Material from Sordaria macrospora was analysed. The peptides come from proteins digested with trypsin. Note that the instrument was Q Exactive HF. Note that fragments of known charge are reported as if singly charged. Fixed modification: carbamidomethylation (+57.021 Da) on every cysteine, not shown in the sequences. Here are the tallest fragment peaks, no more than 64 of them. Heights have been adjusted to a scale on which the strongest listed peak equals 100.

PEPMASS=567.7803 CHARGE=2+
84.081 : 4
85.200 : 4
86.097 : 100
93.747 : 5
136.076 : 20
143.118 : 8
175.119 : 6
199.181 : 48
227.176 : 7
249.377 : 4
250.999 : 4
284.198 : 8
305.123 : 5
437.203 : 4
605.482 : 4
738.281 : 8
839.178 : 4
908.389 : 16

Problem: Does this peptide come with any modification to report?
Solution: No modification to report.

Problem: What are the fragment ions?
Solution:
175.12	y1
738.28	y5
908.39	y7
227.18	b2
284.20	b3
199.18	a2
86.10	Imm-L/I

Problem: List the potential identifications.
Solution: LIGICGCWR
Probability correct: 99%
Other candidates: none found

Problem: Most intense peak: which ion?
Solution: m/z: 86.097 | Ion: Imm-L/I | Description: the immonium ion of leucine or isoleucine

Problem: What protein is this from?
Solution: N-acetyltransferase domain-containing protein (SMACR_04641, A0A8S8ZBM8), residues 105 to 113.